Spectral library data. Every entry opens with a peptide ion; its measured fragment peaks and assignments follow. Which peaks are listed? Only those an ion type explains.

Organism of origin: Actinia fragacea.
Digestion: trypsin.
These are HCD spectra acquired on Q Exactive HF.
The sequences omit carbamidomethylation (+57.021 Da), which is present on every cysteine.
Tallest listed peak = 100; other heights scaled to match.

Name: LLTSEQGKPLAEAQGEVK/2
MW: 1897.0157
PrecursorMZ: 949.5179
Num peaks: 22
101.072 9 imm(Q)
129.103 21 y1-H2O
147.113 13 y1
199.181 15 a2
227.176 15 b2
246.182 19 y2
314.183 9 internal-QGK
432.245 20 y4
526.288 9 b5-H2O
631.346 18 y6
785.905 9 y15^2
831.418 11 y8
836.431 19 y16^2
857.472 11 b8
940.500 9 p-H2O^2
941.002 18 p-NH3^2
1041.558 100 y10
1169.649 9 y11
1226.676 27 y12
1354.727 8 y13
1570.793 8 y15
1652.846 10 b16
Confidence in the match: 99%

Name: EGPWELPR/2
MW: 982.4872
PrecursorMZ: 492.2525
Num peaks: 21
102.056 13 a1
127.087 9 internal-GP-CO
155.082 11 internal-GP
159.077 6 a2
159.092 12 imm(W)
169.061 8 b2-H2O
175.119 33 y1
243.134 5 internal-EL
255.145 19 y2-NH3
256.145 21 internal-PW-CO
266.114 14 b3-H2O
272.172 70 y2
284.140 26 internal-PW
385.256 68 y3
399.219 41 y6^2
413.183 11 internal-PWE
452.194 18 b4-H2O
496.289 14 y4-H2O
514.299 100 y4
700.377 75 y5
797.429 11 y6
Confidence in the match: 99%

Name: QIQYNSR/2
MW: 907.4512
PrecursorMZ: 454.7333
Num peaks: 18
101.071 25 a1
136.075 27 imm(Y)
175.119 27 y1
214.154 40 a2
224.139 13 b2-H2O
225.123 14 b2-NH3
242.150 14 b2
262.150 15 y2
325.155 15 y5-H2O^2
352.197 10 b3-H2O
353.180 13 b3-NH3
359.166 14 y3-NH3
376.193 33 y3
445.726 54 p-H2O^2
539.256 71 y4
649.300 13 y5-H2O
650.287 39 y5-NH3
667.314 100 y5
Confidence in the match: 99%

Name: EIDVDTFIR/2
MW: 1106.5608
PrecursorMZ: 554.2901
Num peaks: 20
102.056 14 a1
120.081 83 imm(F)
175.119 34 y1
187.108 40 internal-DV-CO
201.124 15 internal-ID-CO
215.103 10 internal-DV
215.140 100 a2
217.082 7 internal-DT
225.124 28 b2-H2O
229.119 8 internal-ID
243.135 8 b2
271.177 8 y2-NH3
288.204 10 y2
340.151 26 b3-H2O
435.272 11 y3
536.320 63 y4
633.336 10 y5-H2O
651.346 93 y5
750.415 33 y6
865.443 90 y7
Confidence in the match: 99%